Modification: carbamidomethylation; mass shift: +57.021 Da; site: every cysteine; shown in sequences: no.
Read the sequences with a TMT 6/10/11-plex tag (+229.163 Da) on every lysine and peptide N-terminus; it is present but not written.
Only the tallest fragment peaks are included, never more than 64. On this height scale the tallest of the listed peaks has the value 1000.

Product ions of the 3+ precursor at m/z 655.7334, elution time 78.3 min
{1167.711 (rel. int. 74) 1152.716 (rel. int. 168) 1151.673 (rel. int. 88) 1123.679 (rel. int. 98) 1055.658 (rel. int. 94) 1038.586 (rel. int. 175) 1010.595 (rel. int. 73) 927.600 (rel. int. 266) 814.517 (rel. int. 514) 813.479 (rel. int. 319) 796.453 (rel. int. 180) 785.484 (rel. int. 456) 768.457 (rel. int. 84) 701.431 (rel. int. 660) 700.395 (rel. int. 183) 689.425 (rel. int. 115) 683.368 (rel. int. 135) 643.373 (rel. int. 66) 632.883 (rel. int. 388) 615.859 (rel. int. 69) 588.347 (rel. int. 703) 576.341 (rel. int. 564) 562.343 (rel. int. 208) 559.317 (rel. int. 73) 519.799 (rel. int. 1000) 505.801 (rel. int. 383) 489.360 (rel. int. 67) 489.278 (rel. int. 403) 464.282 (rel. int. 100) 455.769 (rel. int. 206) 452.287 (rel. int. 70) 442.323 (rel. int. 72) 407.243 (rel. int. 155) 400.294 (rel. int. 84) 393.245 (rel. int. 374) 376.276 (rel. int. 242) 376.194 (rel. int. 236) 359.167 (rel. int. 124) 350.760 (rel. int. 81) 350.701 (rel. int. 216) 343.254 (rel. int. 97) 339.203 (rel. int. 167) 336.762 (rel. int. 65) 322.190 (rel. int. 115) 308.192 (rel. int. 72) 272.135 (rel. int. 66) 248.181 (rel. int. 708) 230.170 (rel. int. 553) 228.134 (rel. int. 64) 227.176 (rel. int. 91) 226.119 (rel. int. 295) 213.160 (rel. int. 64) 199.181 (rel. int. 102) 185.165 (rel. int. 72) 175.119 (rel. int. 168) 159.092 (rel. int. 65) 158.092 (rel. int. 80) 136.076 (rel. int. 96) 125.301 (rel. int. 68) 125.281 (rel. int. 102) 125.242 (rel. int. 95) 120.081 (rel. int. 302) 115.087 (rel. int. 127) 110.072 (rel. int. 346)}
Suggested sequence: RQEGIPQLLIVLSGGR
Conf.: 0.70
Could also be: RQEGIPQLLLVLSGGR (0.30)
The sequence fits with Ile and with Leu.
Observed mass: 1964.178 Da
Peaks accounted for (first sequence):
mz,ion
158.092,y1-NH3
175.119,y1
185.165,int(IV-CO)
199.181,int(LL-CO)
213.160,int(IV)
226.119,int(PQ)
227.176,int(LL)
230.170,intact tag
272.135,y3-NH3
322.190,b3++
339.203,int(IPQ)
350.701,b4++
359.167,y4-NH3
376.194,y4
407.243,b5++
452.287,int(IPQL)
455.769,b6++
489.278,y5
519.799,b7++
576.341,b8++
588.347,y6
632.883,b9++
643.373,b3
683.368,b4-NH3
689.425,b10++
700.395,b4
701.431,y7
785.484,a5
796.453,b5-NH3
813.479,b5
814.517,y8
927.600,y9
1010.595,a7
1038.586,b7
1055.658,y10
1123.679,a8
1151.673,b8
1152.716,y11

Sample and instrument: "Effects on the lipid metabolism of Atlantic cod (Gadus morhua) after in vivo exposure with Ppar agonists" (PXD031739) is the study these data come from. Organism: Gadus morhua. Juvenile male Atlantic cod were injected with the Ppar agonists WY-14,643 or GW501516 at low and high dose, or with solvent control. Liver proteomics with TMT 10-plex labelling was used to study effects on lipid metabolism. The sample: material: liver. Proteins were cut into peptides with trypsin. Spectra were recorded on Q Exactive using HCD fragmentation.